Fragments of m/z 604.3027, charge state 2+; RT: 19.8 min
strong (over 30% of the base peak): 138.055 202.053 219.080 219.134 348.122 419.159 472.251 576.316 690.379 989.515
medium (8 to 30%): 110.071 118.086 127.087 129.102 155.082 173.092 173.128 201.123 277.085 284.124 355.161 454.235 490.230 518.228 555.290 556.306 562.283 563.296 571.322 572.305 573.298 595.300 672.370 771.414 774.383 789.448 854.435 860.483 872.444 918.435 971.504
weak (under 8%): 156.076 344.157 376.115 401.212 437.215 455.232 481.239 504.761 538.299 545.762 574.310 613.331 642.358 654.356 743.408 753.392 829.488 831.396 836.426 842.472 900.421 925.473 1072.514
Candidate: AM[Oxidation]EAVKQGSATV
How sure: 0.99
Modifications: oxidation on M2 | Calculated monoisotopic mass: 1206.5914 Da | Matched intensity: 52% | Bonds covered: 10 of 11 | Neutral mass: 1206.591 Da | Residues the ladder does not order: A1-M2
Fragment assignments: y1 (118.086) | b2-CH4SO (155.082) | int. AT (173.092) | y2-H2O (201.123) | b2 (219.080) | y2 (219.134) | int. M[Oxidation]E (277.085) | b3-CH4SO (284.124) | int. QGSA (344.157) | b3 (348.122) | b4-CH4SO (355.161) | int. KQGS (401.212) | b4 (419.159) | a5 (490.230) | b5 (518.228) | b11²⁺ (545.762) | y6 (562.283) | prec-CH4SO²⁺ (572.305) | prec-H2O²⁺ (595.300) | y7-H2O (672.370) | y7 (690.379) | b7 (774.383) | y8 (789.448) | b8 (831.396) | y9-H2O (842.472) | b9-CH4SO (854.435) | y9 (860.483) | b9-H2O (900.421) | b9 (918.435) | b10-CH4SO (925.473) | b11-H2O (1072.514)

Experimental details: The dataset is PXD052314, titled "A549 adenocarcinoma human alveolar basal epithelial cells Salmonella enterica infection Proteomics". Organisms in this study: Escherichia coli and Homo sapiens. Sample details: strain: A549; material: cells. The workflow contained no protease digestion step. Spectra from Orbitrap Exploris 480, fragmentation method HCD.